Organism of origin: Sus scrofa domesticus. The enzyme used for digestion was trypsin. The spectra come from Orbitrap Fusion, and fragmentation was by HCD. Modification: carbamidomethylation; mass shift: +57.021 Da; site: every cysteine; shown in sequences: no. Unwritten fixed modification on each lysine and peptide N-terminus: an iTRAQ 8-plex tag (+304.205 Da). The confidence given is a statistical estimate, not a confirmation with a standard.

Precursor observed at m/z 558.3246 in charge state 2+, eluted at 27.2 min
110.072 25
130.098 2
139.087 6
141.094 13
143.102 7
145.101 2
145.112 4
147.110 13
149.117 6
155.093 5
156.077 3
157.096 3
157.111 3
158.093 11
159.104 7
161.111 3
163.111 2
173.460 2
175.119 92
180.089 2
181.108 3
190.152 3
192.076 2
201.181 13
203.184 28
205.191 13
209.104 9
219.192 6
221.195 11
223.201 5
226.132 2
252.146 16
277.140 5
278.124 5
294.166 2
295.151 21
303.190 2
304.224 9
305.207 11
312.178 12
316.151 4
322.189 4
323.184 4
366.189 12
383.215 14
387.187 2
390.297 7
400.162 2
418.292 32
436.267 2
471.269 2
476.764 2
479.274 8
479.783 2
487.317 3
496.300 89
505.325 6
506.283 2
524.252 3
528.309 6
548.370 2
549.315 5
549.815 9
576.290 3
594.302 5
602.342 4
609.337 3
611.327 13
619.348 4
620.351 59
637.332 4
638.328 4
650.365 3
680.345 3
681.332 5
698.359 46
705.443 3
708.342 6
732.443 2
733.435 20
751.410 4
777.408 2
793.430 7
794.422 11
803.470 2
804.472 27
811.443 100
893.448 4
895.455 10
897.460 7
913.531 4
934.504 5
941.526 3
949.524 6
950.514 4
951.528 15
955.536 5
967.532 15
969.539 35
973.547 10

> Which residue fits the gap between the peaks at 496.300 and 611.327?
For a gap of 115.027, the match is aspartate (D), with residue mass 115.027.

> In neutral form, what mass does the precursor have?
By the relation M = (m/z − 1.00728) × 2, M is 1114.635 Da.

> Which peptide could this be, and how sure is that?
{"LSDIAHR": "almost certain, 99%"}

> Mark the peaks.
y1 175.119
y4 496.300
b3 620.351
y6 698.359
b1 418.292
b5 804.472
Imm-H 110.072
y2-NH3 295.151
b4 733.435
y3 383.215
y5 611.327
y2 312.178
y3-NH3 366.189
y1-NH3 158.093
int(AH) 209.104
precursor-NH3^2 549.815
y4-NH3 479.274
a1 390.297
b2 505.325
precursor-H2O^2 549.315
y6-NH3 681.332
y5-NH3 594.302
a6 913.531
int(SDI) 316.151
b3-H2O 602.342
a4 705.443
b6 941.526
b2-H2O 487.317
y6-H2O 680.345
int(AH-CO) 181.108
b6^2 471.269
y2-H2O 294.166
int(SDIA) 387.187

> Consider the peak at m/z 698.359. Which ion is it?
m/z 698.359 is assigned as y6, that is, the last 6 residues (SDIAHR), charge 1+.